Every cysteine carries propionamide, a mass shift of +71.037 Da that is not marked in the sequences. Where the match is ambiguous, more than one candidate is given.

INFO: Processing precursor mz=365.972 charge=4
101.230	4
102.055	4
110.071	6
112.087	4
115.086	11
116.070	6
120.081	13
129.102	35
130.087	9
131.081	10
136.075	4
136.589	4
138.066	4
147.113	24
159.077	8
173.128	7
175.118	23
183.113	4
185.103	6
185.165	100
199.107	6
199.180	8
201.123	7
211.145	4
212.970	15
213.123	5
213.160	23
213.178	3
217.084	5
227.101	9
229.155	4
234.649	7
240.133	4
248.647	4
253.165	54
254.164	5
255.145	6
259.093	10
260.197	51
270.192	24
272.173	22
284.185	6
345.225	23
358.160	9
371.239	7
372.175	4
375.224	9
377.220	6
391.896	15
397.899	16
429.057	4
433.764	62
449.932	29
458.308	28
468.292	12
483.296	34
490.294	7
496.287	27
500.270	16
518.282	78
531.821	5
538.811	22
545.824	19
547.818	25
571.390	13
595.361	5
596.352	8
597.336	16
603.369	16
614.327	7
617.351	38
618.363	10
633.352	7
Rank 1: LRPEVLRPEVPR (almost certain, 99%)
Mods: none; Elemental formula: C65H113N21O17; Calculated mass: 1459.8623 Da; Explained intensity: 38%; Cleavages seen: 10 of 11; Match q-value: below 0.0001; From protein: Caspase-9 (CASP9, E1BNU2); Taxon: Bos taurus; Precursor neutral mass: 1459.859 Da; Residues the ladder does not order: P8-E9
Peak annotations:
102.055 → immonium E
112.087 → immonium R-NH3
136.589 → y2++
175.118 → y1
240.133 → b4-NH3++
248.647 → b4++
253.165 → b2-NH3
255.145 → y2-NH3
270.192 → b2
272.173 → y2
371.239 → y3
377.220 → y6++
397.899 → y10+++
433.764 → y7++
449.932 → y11+++
468.292 → a4
483.296 → y8++
496.287 → b4
538.811 → y9-H2O++
545.824 → b9++
547.818 → y9++
595.361 → b5
596.352 → y10++
597.336 → y5

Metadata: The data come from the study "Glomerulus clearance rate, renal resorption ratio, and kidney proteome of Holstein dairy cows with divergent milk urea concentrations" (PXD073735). Derived from Bos taurus. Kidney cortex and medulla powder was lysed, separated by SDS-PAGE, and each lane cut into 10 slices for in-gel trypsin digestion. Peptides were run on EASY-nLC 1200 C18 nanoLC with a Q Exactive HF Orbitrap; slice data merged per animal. The enzyme used for digestion was trypsin. Mass spectrometer: Q Exactive HF.